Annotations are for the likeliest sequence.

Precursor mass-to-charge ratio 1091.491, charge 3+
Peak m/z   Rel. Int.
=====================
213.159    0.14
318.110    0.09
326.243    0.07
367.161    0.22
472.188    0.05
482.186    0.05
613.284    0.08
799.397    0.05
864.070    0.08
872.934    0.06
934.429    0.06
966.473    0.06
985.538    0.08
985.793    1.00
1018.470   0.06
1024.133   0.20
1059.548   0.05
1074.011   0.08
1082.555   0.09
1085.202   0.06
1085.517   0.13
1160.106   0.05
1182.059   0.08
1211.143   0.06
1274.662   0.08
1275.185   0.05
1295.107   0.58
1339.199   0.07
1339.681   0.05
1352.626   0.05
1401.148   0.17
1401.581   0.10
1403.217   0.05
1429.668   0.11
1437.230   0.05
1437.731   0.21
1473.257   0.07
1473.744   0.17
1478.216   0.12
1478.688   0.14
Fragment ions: 613.284 = y5 | 799.397 = y14^2 | 872.934 = y15^2 +F | 1182.059 = y21^2 | 1295.107 = y23^2 +PE | 1352.626 = y24^2 +D | 1401.148 = y25^2 +P | 1429.668 = y26^2 +G | 985.793 = y27^3 +P | 1024.133 = y28^3 +D | 318.110 = b3 +MAD | 472.188 = b5 +PG | 367.161 = internal DPGP
ID: MADPGPDPESESESVFPREVGLFADSYSEK [highly likely, 90%]
PTMs: none
Molecular formula: C142H210N34O53S
Matched intensity: 54%
Precursor neutral mass: 3271.451 Da

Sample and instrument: Sample details: run type: standard. Ion dissociation was performed by HCD. Origin: chemical peptide synthesis.